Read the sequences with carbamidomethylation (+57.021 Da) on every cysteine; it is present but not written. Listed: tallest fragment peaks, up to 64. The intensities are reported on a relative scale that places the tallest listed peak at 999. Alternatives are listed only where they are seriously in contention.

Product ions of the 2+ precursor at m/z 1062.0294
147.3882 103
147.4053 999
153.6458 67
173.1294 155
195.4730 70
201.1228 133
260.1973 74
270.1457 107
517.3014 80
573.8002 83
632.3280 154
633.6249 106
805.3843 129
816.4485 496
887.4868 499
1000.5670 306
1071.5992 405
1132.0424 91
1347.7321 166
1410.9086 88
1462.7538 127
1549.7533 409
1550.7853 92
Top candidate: SLSSAQSDFEALAALDEQIK (confidence 99%)
Elemental formula: C91H147N23O35 | Explained intensity: 63% | Backbone bonds with an ion: 11 of 19
Ion assignments:
260.1973	y2 +IK
517.3014	y4 +EQ
632.3280	y5 +D
816.4485	y7 +AL
887.4868	y8 +A
1000.5670	y9 +L
1071.5992	y10 +A
1347.7321	y12 +FE
1462.7538	y13 +D
1549.7533	y14 +S
201.1228	b2 +SL
270.1457	b3-H2O
173.1294	a2

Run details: The study's record names Spodoptera frugiperda and Trichoplusia ni. Experimental condition: strain: High Five; material: cells; extract: tryptic peptides, high pH reversed-phase prefractionated; method: MaxQuant Andromeda peak list, HCD FTMS. Peptides were produced with trypsin as the protease. Where isotope peaks gave a fragment's charge, it was converted to its singly charged m/z.